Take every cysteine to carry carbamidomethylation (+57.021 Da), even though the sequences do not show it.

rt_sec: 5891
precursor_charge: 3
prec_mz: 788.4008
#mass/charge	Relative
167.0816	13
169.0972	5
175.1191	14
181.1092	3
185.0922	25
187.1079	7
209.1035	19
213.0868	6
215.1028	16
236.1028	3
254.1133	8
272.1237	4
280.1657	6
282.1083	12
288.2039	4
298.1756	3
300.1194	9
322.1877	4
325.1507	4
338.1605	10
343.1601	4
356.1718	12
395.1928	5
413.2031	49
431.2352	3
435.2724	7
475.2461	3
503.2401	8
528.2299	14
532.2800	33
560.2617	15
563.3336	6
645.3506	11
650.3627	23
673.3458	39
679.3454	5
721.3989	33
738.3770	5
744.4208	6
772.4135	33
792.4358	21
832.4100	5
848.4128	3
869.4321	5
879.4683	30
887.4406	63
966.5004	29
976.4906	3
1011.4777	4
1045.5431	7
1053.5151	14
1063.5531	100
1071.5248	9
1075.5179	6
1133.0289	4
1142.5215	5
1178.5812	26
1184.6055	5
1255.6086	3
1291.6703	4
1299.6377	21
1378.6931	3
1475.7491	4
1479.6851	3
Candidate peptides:
- HAFFGIVDPSLDPSSAASQFLR with an M+1 precursor 0.90
Mods: none | Molecular formula: C108H160N28O32 | Calculated monoisotopic mass: 2361.1753 Da | Matched intensity: 91% | Bond coverage: 20 of 21 | Observed mass: 2362.181 Da (M+1 peak) | Order not shown by the fragments: H1-A2
Annotated peaks: 1063.5531 = y(10) | 887.4406 = b(8) | 413.2031 = int(DPSL) | 673.3458 = b(6) | 721.3989 = y(6) | 772.4135 = b(7) | 532.2800 = y(10)++ | 879.4683 = y(8) | 966.5004 = y(9) | 1178.5812 = y(11) | 185.0922 = int(PS) | 650.3627 = y(5) | 1299.6377 = b(12) | 792.4358 = y(7) | 209.1035 = b(2) | 215.1028 = int(VD) | 560.2617 = b(5) | 175.1191 = y(1) | 1053.5151 = b(10)-H2O | 167.0816 = int(PS-H2O) | 282.1083 = int(DPS-H2O) | 356.1718 = b(3) | 645.3506 = a(6) | 338.1605 = b(3)-H2O | 1071.5248 = b(10) | 300.1194 = int(DPS) | 254.1133 = int(PSS-H2O) | 503.2401 = b(4) | 187.1079 = int(VD-CO) | 1045.5431 = y(10)-H2O | 435.2724 = y(3) | 563.3336 = y(4) | 744.4208 = a(7) | 213.0868 = int(DP) | 280.1657 = int(PSL-H2O) | 1184.6055 = b(11) | 738.3770 = y(14)++ | 869.4321 = b(8)-H2O | 272.1237 = int(PSS) | 1291.6703 = y(12) | 1475.7491 = y(14) | 288.2039 = y(2) | 343.1601 = int(PSSA) | 1378.6931 = y(13) | 298.1756 = int(PSL) | 181.1092 = a(2) | 431.2352 = y(8)-H2O++ | 475.2461 = a(4)

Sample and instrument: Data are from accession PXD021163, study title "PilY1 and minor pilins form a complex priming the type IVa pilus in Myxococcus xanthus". In terms of species, the sample is from Myxococcus xanthus DK 1622. Conditions of this sample: strain: DK1622 derivative. Proteolytic enzyme: trypsin. Tandem mass spectra were obtained on Q Exactive.